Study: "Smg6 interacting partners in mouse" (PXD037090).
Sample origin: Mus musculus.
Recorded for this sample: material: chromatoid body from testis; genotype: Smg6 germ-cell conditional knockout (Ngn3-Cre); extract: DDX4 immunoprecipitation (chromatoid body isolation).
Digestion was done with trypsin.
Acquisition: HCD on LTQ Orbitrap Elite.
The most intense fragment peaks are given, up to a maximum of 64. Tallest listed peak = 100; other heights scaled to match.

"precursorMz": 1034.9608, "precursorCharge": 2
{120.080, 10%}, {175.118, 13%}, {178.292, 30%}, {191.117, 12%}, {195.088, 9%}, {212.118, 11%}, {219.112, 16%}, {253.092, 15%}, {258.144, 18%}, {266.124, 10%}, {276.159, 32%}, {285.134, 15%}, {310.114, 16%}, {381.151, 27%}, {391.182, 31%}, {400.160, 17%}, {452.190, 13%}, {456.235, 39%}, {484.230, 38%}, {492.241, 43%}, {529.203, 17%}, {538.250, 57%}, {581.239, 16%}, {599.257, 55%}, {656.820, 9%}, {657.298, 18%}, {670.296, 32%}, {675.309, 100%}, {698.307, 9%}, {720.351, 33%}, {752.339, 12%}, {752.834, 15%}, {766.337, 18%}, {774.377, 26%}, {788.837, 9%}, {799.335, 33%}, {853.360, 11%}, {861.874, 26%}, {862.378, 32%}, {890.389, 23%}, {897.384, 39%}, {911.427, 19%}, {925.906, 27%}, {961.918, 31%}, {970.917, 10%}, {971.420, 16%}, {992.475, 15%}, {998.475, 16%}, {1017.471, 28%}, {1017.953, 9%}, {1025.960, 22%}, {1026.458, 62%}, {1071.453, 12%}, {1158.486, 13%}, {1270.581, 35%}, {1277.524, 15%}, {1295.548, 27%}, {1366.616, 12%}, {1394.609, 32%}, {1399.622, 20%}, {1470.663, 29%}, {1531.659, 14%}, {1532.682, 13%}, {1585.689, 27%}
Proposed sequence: FAAGHDAEGSQSHVHFDEK - confident
Precursor mass error: +1.7 ppm
Bond coverage: 14 of 18
Taxon: Mus musculus
Precursor neutral mass: 2067.907 Da
Stretches of unproven order: F1-A2, G9-Q11, E18-K19
Annotated peaks:
y3	391.182
y4	538.250
y5	675.309
y6	774.377
y8	998.475
y11	1270.581
y12	1399.622
y13	1470.663
y14	1585.689
y15 2+	861.874
y16 2+	890.389
y17 2+	925.906
b2	219.112
b5	484.230
b6	599.257
b7	670.296
b8	799.335
b11	1071.453
b12	1158.486
b13	1295.548
b14	1394.609
b15	1531.659
b15 2+	766.337
b17 2+	897.384
y2-H2O	258.144
y5-H2O	657.298
y15-NH3 2+	853.360
b13-H2O	1277.524
a2	191.117
a5	456.235
a14	1366.616
p-H2O 2+	1025.960
int. GH	195.088
int. HD	253.092
int. AGH	266.124
int. HF	285.134
int. GHD	310.114
int. AGHD	381.151
int. HFD	400.160
int. HFDE	529.203
immonium F	120.080
y15 2+ iso1	862.378